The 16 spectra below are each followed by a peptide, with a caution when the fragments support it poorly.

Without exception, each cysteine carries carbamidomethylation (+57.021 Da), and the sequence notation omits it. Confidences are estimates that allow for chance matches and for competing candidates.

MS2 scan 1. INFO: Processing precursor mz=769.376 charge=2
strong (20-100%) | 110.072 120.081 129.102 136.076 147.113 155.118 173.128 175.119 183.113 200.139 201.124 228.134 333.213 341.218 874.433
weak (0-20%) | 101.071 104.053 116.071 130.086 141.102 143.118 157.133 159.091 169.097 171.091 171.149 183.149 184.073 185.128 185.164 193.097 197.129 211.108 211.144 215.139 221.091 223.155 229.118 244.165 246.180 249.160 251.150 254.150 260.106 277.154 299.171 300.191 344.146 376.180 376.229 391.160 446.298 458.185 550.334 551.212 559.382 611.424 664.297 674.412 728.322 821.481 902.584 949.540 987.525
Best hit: NLDDMQFDIISVK
Posterior probability: 0.90
Annotated peaks: y1 (147.113); y2 (246.180); y3 (333.213); y4 (446.298); y5 (559.382); y6 (674.412); y7 (821.481); y8 (949.540); b2 (228.134); b4 (458.185); y1-18 (129.102); y1-17 (130.086); b2-17 (211.108); a2 (200.139); internal ISV (300.191); internal LDD (344.146); internal QFD (391.160); immonium Q (101.071); immonium M (104.053); immonium F (120.081)

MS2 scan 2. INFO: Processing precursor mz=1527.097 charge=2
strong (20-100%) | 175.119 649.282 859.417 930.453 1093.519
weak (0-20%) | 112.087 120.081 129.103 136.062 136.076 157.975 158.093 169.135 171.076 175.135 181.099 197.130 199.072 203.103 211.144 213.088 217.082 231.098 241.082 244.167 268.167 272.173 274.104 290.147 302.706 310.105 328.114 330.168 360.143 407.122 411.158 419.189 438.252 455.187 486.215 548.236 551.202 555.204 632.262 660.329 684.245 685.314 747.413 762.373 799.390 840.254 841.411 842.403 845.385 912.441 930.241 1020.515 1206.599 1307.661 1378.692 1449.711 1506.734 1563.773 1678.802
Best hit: SEGS[Phospho]TEESEDDEDGGAATIYAPITEEDR
Posterior probability: 0.35
Could also be: SEGST[Phospho]EESEDDEDGGAATIYAPITEEDR [0.35]; SEGSTEES[Phospho]EDDEDGGAATIYAPITEEDR [0.25]
Same sequence; the site is what is uncertain.
Annotated peaks under the best match: y1 (175.119); y2 (290.147); y3 (419.189); y4 (548.236); y5 (649.282); y6 (762.373); y7 (859.417); y8 (930.453); y9 (1093.519); y10 (1206.599); y11 (1307.661); y12 (1378.692); y13 (1449.711); y14 (1506.734); y15 (1563.773); y16 (1678.802); b2 (217.082); b3 (274.104); y1-17 (158.093); y5-17 (632.262); y7-18 (841.411); y7-17 (842.403); y8-18 (912.441); b2-18 (199.072); internal TE-28 (203.103); internal PI (211.144); internal TE-18 (213.088); internal TE (231.098); internal TEE (360.143); immonium R-17 (112.087); immonium Y (136.076)

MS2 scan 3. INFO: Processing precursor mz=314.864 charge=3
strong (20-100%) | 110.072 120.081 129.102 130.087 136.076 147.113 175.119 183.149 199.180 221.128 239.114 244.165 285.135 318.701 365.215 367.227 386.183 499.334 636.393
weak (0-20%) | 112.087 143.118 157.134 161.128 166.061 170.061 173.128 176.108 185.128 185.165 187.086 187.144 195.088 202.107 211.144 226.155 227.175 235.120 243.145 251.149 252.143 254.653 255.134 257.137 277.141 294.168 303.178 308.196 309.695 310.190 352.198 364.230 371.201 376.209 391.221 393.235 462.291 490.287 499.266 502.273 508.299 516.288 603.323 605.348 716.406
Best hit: IILTHFAK
Posterior probability: 0.99
Annotated peaks: y1 (147.113); y3 (365.215); y4 (502.273); y5 (603.323); y6 (716.406); b2 (227.175); y1-18 (129.102); y1-17 (130.087); a2 (199.180); internal LTH (352.198); internal THF (386.183); internal LTHF (499.266); immonium H (110.072); immonium F (120.081)

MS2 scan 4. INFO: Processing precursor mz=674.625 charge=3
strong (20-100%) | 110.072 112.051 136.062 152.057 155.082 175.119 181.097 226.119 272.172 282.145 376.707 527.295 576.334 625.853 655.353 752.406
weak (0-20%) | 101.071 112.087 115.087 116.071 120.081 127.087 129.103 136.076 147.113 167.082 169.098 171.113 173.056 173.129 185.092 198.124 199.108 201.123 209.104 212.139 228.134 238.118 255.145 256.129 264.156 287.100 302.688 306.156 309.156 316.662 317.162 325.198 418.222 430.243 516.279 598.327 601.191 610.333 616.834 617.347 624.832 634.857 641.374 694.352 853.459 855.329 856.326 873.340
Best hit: DGNFSDPGT[Phospho]PTTPGAPGTPR
Posterior probability: 0.65
Could also be: DGNFS[Phospho]DPGTPTTPGAPGTPR [0.20]; DGNFSDPGTPTT[Phospho]PGAPGTPR [0.05]; DGNFSDPGTPT[Phospho]TPGAPGTPR [0.05]
Same sequence; the site is what is uncertain.
Annotated peaks under the best match: y1 (175.119); y2 (272.172); y4 (430.243); y5 (527.295); y6 (598.327); y7 (655.353); y8 (752.406); y8(2+) (376.707); y9 (853.459); b2 (173.056); b3 (287.100); y2-17 (255.145); y9-18(2+) (418.222); b9-98 (873.340); internal PGA (226.119); internal TPG-18 (238.118); internal TPG (256.129); immonium R-17 (112.087); immonium F (120.081)

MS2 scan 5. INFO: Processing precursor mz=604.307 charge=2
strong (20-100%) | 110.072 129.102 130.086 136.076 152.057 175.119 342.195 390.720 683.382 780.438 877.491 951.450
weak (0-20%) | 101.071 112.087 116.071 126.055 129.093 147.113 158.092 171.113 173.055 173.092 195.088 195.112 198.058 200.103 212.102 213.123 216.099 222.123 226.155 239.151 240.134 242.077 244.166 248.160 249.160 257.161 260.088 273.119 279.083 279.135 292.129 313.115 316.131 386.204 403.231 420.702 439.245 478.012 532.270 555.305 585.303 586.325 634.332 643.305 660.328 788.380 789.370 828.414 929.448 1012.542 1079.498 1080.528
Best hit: KQYQQELDR
Posterior probability: 0.99
Annotated peaks: y1 (175.119); y3 (403.231); y4 (532.270); y5 (660.328); y6 (788.380); y7 (951.450); y8 (1079.498); b2 (257.161); y1-17 (158.092); y2-17 (273.119); y3-17 (386.204); y5-17 (643.305); b2-18 (239.151); b2-17 (240.134); immonium Q (101.071); immonium R-17 (112.087); immonium Y (136.076)

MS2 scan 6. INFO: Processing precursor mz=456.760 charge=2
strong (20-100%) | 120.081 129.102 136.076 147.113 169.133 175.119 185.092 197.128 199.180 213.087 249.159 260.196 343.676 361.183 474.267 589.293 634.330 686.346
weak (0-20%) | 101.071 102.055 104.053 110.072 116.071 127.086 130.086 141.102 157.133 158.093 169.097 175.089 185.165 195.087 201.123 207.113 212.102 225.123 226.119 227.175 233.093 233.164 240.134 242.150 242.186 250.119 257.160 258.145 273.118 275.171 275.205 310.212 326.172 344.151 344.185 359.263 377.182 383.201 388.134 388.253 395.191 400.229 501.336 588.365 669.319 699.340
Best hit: LIPDIADR
Posterior probability: 0.99
Annotated peaks: y1 (175.119); y3 (361.183); y4 (474.267); y5 (589.293); y6 (686.346); y6(2+) (343.676); b2 (227.175); y1-17 (158.093); y2-17 (273.118); y6-17 (669.319); a2 (199.180); internal IPD (326.172)

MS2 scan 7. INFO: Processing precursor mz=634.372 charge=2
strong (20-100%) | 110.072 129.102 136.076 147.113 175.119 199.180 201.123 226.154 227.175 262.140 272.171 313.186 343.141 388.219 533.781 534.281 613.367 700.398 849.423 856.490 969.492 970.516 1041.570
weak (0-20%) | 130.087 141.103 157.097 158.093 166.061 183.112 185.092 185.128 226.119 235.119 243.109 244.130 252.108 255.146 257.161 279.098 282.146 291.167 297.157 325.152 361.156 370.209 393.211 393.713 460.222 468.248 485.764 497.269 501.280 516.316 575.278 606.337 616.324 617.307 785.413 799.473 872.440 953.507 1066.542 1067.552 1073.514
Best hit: ILANGVSPKPSGK
Posterior probability: 0.99
Annotated peaks: y1 (147.113); y3 (291.167); y4 (388.219); y5 (516.316); y6 (613.367); y7 (700.398); y8 (799.473); y9 (856.490); y10(2+) (485.764); y11 (1041.570); b2 (227.175); y1-18 (129.102); y1-17 (130.087); y4-18 (370.209); y10-17 (953.507); a2 (199.180); internal GVS-18 (226.119); internal ANG (243.109); internal GVS (244.130); internal SPK (313.186)

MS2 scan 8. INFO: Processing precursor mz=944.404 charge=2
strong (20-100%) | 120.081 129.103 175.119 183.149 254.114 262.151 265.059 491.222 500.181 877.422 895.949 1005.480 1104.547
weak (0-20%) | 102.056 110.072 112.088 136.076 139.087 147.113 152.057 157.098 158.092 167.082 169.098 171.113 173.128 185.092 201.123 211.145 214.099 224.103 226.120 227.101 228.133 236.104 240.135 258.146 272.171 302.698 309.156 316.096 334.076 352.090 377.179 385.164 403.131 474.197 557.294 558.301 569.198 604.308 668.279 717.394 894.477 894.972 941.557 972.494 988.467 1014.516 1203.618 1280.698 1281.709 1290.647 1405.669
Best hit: S[Phospho]PSMDSVVQCLLNDSR
Posterior probability: 0.65
Could also be: SPS[Phospho]MDSVVQCLLNDSR [0.30]
Same sequence; the site is what is uncertain.
Annotated peaks under the best match: y1 (175.119); y2 (262.151); y3 (377.179); y4 (491.222); y5 (604.308); y6 (717.394); y7 (877.422); y8 (1005.480); y9 (1104.547); y10 (1203.618); y11 (1290.647); y12 (1405.669); b2 (265.059); b3 (352.090); y1-17 (158.092); y4-17 (474.197); b2-98 (167.082); b3-98 (254.114); b3-18 (334.076); b5-98 (500.181); internal PS-28 (157.098); internal PS (185.092); internal VQ (228.133); immonium R-17 (112.088)

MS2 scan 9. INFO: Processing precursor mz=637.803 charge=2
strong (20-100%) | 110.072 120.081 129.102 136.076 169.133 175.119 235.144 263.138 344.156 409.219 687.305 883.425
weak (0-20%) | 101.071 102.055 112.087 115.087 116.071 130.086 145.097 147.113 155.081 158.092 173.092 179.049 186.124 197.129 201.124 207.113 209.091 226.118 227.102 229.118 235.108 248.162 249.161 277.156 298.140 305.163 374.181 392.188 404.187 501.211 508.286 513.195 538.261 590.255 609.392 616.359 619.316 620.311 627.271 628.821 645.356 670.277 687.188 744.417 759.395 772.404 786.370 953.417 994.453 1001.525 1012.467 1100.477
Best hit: YVEPVPGENDR
Posterior probability: 0.99
Annotated peaks: y1 (175.119); y3 (404.187); y5 (590.255); y6 (687.305); y6(2+) (344.156); y7 (786.370); y8 (883.425); y9 (1012.467); b2 (263.138); b10 (1100.477); y1-17 (158.092); y6-17 (670.277); y9-18 (994.453); a2 (235.144); internal PG (155.081); internal PV-28 (169.133); internal PV (197.129); internal VE-28 (201.124); internal EP-18 (209.091); internal EP (227.102); internal VE (229.118); internal PGEND (513.195); immonium E (102.055); immonium R-17 (112.087); immonium Y (136.076)

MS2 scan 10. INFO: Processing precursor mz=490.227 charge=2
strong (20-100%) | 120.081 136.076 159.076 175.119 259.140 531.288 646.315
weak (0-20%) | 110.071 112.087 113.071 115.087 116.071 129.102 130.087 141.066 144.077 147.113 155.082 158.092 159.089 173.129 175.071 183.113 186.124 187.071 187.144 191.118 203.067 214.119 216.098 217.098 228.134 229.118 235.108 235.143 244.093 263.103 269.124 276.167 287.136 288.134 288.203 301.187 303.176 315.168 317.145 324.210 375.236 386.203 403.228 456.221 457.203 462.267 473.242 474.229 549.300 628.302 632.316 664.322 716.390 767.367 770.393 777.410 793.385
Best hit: DAFDGAVER
Posterior probability: 0.99
Annotated peaks: y1 (175.119); y3 (403.228); y5 (531.288); y6 (646.315); y7 (793.385); b2 (187.071); y1-17 (158.092); y2-17 (287.136); y3-17 (386.203); y6-18 (628.302); a2 (159.076); internal GAV (228.134); internal VE (229.118); internal FD-28 (235.108); internal DGA (244.093); internal FD (263.103); immonium R-17 (112.087); immonium F (120.081)

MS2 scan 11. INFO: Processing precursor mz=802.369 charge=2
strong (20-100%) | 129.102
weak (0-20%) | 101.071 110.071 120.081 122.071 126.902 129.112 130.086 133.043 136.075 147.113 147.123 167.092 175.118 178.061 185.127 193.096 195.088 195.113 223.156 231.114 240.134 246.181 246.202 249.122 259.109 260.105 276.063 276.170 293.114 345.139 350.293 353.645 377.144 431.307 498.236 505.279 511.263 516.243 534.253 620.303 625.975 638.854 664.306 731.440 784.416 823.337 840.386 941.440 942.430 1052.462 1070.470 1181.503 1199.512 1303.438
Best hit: EFKEETGYDCVVK
Posterior probability: 0.99
Annotated peaks: y1 (147.113); y2 (246.181); y4 (505.279); y5 (620.303); y7 (840.386); y8 (941.440); y9 (1070.470); y10 (1199.512); y11(2+) (664.306); b4 (534.253); y1-18 (129.102); y1-17 (130.086); y9-18 (1052.462); y10-18 (1181.503); b2-18 (259.109); b4-18 (516.243); a2 (249.122); immonium F (120.081); immonium C(cam) (133.043); immonium Y (136.075)

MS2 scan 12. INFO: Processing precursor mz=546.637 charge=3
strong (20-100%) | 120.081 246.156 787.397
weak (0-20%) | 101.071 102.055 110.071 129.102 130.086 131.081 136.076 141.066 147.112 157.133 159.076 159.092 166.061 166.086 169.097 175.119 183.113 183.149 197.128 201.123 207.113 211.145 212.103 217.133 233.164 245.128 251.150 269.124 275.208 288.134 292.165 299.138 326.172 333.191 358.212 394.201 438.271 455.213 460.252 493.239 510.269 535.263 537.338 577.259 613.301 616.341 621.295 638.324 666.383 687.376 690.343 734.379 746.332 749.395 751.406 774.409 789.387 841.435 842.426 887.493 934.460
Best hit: IPFIADSDLEVYKK
Posterior probability: 0.90
Annotated peaks: y1 (147.112); y2 (275.208); y3 (438.271); y4 (537.338); y5 (666.383); b2 (211.145); b3 (358.212); y1-18 (129.102); y1-17 (130.086); a2 (183.149); immonium E (102.055); immonium F (120.081); immonium Y (136.076)

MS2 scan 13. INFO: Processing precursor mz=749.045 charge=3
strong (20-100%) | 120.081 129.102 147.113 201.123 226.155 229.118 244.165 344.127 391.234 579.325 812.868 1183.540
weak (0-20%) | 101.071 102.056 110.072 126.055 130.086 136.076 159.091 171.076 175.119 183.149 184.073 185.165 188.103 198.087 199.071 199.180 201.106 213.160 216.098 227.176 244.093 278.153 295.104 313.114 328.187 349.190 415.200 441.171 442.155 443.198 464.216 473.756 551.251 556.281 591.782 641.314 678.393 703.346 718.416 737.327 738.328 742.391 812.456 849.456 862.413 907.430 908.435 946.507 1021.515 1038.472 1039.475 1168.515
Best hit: QSNEYPRPIDVPMDVLFPK
Posterior probability: 0.90
Annotated peaks: y1 (147.113); y2 (244.165); y3 (391.234); y6 (718.416); y7 (849.456); y8 (946.507); y8(2+) (473.756); y14(2+) (812.456); b2 (216.098); y1-18 (129.102); y1-17 (130.086); y2-18 (226.155); b2-18 (198.087); b2-17 (199.071); b3-17 (313.114); b4-18 (441.171); b4-17 (442.155); b10-17 (1183.540); b10-18(2+) (591.782); b11-18(2+) (641.314); b14-18(2+) (812.868); b15-18(2+) (862.413); a1 (101.071); a2 (188.103); internal VL-28 (185.165); internal ID-28 (201.123); internal VL (213.160); internal ID (229.118); internal NE (244.093); internal IDV (328.187); internal PMD (344.127); internal DVPM (443.198); internal PMDVL (556.281); internal PRPID (579.325); internal PRPIDV (678.393); internal PMDVLF (703.346); immonium E (102.056); immonium F (120.081); immonium Y (136.076)

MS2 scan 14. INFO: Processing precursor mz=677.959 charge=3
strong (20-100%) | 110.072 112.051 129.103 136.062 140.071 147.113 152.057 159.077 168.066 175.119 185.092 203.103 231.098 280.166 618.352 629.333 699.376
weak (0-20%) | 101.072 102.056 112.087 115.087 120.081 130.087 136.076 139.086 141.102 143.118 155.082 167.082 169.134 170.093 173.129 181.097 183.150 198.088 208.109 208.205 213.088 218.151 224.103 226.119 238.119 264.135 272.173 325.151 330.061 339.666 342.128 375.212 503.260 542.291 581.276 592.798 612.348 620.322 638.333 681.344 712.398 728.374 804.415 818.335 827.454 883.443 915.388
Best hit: TEETATSAHLT[Phospho]T[Phospho]PGGSLAK
Posterior probability: 0.25
Could also be: TEETATS[Phospho]AHLTT[Phospho]PGGSLAK [0.10]; TEETAT[Phospho]SAHLTT[Phospho]PGGSLAK [0.05]; TEET[Phospho]ATSAHLTT[Phospho]PGGSLAK [0.05]
Same sequence; the site is what is uncertain.
Annotated peaks under the best match: y1 (147.113); y2 (218.151); b2 (231.098); y1-18 (129.103); y1-17 (130.087); y8-98 (712.398); b2-18 (213.088); b3-18 (342.128); a2 (203.103); immonium E (102.056); immonium H (110.072)

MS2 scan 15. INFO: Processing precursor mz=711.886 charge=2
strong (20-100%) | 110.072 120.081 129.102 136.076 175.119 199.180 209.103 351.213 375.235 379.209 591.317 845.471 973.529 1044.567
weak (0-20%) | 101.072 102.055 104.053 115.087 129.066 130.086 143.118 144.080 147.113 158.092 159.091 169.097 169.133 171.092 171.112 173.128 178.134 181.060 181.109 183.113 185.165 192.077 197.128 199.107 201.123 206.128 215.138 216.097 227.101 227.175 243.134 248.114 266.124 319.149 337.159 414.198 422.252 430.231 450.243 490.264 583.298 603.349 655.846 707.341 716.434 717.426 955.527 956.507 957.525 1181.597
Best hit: LGAHAQELLDSIR
Posterior probability: 0.99
Annotated peaks: y1 (175.119); y3 (375.235); y4 (490.264); y5 (603.349); y6 (716.434); y7 (845.471); y8 (973.529); y9 (1044.567); y10(2+) (591.317); b2 (171.112); b4 (379.209); b5 (450.243); b7 (707.341); y1-17 (158.092); y8-18 (955.527); y8-17 (956.507); a2 (143.118); a4 (351.213); a5 (422.252); internal GA (129.066); internal SI-28 (173.128); internal AH-28 (181.109); internal SI-18 (183.113); internal LL-28 (199.180); internal SI (201.123); internal AH (209.103); internal EL-28 (215.138); internal LL (227.175); internal EL (243.134); internal GAH (266.124); internal HAQ (337.159); immonium Q (101.072); immonium E (102.055); immonium H (110.072)

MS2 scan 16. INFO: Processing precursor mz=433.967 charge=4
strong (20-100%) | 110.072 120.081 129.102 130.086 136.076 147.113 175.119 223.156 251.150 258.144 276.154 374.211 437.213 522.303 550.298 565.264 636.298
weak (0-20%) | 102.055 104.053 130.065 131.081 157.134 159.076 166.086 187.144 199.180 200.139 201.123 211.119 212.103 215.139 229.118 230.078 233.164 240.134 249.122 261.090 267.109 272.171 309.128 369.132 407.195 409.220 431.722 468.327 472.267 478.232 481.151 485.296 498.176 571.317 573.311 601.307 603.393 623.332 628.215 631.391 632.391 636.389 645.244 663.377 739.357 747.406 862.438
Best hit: CAHEFIIDARPFEK
Posterior probability: 0.99
Annotated peaks: y1 (147.113); y2 (276.154); y6 (747.406); y6(2+) (374.211); y7 (862.438); y7(2+) (431.722); b3 (369.132); b4 (498.176); b5 (645.244); y1-18 (129.102); y1-17 (130.086); y2-18 (258.144); internal ARPF (472.267); immonium E (102.055); immonium H (110.072); immonium F (120.081)

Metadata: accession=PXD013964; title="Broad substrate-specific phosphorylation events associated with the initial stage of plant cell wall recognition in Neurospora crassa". Derived from Neurospora crassa. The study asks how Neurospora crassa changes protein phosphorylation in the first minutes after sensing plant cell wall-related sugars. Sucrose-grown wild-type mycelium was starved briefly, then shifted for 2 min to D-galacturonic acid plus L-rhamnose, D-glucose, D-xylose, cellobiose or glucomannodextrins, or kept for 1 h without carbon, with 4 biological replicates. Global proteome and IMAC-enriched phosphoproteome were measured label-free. Enzyme used for proteolysis: trypsin. MS used: Q Exactive.